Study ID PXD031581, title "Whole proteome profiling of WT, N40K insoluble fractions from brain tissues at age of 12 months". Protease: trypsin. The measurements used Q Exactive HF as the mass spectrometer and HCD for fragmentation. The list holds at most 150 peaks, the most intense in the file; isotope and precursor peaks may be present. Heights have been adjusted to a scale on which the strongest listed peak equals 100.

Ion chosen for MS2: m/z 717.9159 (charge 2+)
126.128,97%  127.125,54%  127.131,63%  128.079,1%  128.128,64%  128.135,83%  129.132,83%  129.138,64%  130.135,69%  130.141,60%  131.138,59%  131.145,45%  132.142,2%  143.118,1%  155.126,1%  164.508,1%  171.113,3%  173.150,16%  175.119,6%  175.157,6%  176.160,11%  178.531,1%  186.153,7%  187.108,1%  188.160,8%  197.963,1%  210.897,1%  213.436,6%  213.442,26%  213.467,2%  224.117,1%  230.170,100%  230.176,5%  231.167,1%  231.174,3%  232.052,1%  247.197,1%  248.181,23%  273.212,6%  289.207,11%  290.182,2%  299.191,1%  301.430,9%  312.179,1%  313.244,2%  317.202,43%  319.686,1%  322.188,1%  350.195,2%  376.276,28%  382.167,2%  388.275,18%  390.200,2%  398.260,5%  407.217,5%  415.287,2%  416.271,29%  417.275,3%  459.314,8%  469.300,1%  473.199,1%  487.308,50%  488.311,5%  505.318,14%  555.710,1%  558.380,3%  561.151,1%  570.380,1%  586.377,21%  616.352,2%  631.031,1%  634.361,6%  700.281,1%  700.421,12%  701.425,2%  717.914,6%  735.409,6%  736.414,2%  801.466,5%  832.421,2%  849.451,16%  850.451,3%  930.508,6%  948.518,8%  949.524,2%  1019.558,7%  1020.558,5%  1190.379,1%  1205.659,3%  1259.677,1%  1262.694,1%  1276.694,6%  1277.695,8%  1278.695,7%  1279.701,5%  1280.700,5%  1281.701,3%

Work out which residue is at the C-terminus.
K, lysine.

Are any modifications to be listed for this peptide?
Yes, this peptide has a TMT 6/10/11-plex tag on the N-terminus and a TMT 6/10/11-plex tag on K9.

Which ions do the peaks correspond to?
m/z 126.128: reporter
m/z 127.125: reporter
m/z 127.131: reporter
m/z 128.128: reporter
m/z 128.135: reporter
m/z 129.132: reporter
m/z 129.138: reporter
m/z 130.135: reporter
m/z 130.141: reporter
m/z 131.138: reporter
m/z 131.145: reporter
m/z 132.142: reporter+i
m/z 143.118: int VA-CO
m/z 171.113: int VA
m/z 230.170: whole tag
m/z 231.174: whole tag+i
m/z 289.207: a1
m/z 317.202: b1
m/z 376.276: y1
m/z 388.275: a2
m/z 398.260: b2-H2O
m/z 416.271: b2
m/z 417.275: b2+i
m/z 459.314: a3
m/z 469.300: b3-H2O
m/z 487.308: b3
m/z 488.311: b3+i
m/z 505.318: y2
m/z 558.380: a4
m/z 586.377: b4
m/z 616.352: y3-H2O
m/z 634.361: y3
m/z 700.421: b5
m/z 701.425: b5+i
m/z 717.914: precursor^2
m/z 735.409: y4
m/z 736.414: y4+i
m/z 801.466: b6
m/z 832.421: y5-NH3
m/z 849.451: y5
m/z 850.451: y5+i
m/z 930.508: b7
m/z 948.518: y6
m/z 949.524: y6+i
m/z 1019.558: y7
m/z 1020.558: y7+i

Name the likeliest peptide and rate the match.
1) (tmt)-SVAVNTEEK(tmt), 99%

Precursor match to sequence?
By calculation the m/z is 717.9139, which means an error of +2.9 ppm.

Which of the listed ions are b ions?
b1, b2, b3, b4, b5, b6 and b7.

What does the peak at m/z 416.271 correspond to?
m/z: 416.271 | Ion: b2 | Description: the first 2 residues (SV), charge 1+